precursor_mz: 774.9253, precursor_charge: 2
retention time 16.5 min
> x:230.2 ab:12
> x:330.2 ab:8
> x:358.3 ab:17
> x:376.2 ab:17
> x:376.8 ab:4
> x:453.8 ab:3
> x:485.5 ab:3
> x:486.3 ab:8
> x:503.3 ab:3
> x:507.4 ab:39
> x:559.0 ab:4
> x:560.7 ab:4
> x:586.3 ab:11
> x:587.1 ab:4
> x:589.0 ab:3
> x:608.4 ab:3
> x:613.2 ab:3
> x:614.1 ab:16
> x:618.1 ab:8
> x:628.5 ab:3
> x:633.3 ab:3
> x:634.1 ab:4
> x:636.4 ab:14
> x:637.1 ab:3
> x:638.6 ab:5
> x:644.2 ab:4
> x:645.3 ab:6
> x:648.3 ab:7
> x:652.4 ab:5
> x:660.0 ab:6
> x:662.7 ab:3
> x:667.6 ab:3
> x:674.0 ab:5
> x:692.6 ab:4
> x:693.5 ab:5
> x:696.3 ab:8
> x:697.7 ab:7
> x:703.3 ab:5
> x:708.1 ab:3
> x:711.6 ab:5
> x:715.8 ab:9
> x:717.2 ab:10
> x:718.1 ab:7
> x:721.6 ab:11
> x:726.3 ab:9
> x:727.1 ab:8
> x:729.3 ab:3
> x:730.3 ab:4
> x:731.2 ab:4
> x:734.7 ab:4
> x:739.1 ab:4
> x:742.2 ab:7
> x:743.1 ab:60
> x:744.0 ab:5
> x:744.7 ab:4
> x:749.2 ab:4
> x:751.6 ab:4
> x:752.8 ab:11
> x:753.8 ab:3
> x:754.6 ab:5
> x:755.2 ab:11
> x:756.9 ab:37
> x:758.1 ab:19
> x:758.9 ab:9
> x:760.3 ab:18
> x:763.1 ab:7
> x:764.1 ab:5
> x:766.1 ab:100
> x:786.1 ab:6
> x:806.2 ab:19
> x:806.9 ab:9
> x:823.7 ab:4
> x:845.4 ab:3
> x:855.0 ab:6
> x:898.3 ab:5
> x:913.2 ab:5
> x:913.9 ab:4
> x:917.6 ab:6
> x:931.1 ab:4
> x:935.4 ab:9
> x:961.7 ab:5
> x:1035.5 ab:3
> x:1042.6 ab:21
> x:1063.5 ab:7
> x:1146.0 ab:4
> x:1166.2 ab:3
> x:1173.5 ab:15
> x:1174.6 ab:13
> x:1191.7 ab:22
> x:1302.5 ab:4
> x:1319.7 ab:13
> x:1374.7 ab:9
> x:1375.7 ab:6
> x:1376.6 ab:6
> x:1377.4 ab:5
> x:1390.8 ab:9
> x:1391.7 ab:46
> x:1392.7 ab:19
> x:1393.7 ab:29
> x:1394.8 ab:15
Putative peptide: [+229.1629]-QQQEK[+42.0106]EMK[+229.1629]
Est. probability: 99%
Calculated mass: 1547.8383 Da
Share of listed intensity explained: 42%
Cleavages seen: 7 of 7
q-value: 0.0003
Protein match: Apoptotic chromatin condensation inducer in the nucleus (ACIN1, Q9UKV3)
Protein's organism: Homo sapiens
Order taken from the database: none
Peak labels:
parent-H2O++ 766.1
b4 743.1
y2 507.4
y7 1191.7
b6 1042.6
y4 806.2
y1 376.2
b1 or y1-H2O 358.3
b3 614.1
b7 1173.5
y3 636.4
b7 iso1 1174.6
a3 586.3
b4-NH3 726.3
y5 935.4
b2 486.3
a1 330.2
y6 1063.5
y5-H2O 917.6
b4 iso1 744.0

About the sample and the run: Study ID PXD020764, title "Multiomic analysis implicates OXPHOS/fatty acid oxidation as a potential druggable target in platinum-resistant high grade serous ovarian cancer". The sample was taken from Homo sapiens. Experimental condition: material: cells; health: high grade serous ovarian cancer; extract: acetyl-lysine peptide enrichment (acetylome); multiplexed conditions: cell line pairs (platinum-sensitive and resistant), carboplatin 8 h, 24 h or vehicle, plus bridge channel. Digest: trypsin. Spectra were acquired by CID fragmentation; the instrument was Orbitrap Fusion. Fragment masses are of low resolution, good to about 0.5 m/z.